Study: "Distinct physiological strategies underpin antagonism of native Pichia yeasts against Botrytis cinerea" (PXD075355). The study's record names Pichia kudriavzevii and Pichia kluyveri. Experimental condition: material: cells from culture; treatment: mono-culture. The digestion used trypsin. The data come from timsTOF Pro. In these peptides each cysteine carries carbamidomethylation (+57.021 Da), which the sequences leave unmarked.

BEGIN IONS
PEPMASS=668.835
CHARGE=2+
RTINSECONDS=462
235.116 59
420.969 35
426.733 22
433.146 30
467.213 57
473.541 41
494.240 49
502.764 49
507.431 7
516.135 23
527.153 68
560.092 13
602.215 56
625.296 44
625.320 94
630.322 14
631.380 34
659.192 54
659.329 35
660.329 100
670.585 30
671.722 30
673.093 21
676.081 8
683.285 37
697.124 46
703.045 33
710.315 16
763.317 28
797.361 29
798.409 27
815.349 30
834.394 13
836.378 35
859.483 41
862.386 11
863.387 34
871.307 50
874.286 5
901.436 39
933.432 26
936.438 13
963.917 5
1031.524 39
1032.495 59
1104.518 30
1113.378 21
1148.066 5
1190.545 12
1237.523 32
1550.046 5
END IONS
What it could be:
1. PHAGDNNGVAVASK	99%
Formula: C55H89N19O20
Calculated mass: 1335.6531 Da
Matched intensity: 28%
Bonds covered: 9 of 13
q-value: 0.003
Observed mass: 1335.655 Da
Peak assignments: p-NH3^2+ at 660.33, b2 at 235.12, b11 at 1032.50, b10^2+ at 467.21, y9 at 859.48, y11 at 1031.52, y7 at 631.38, b8 at 763.32, b10 at 933.43, a9 at 834.39, b13 at 1190.55, b9 at 862.39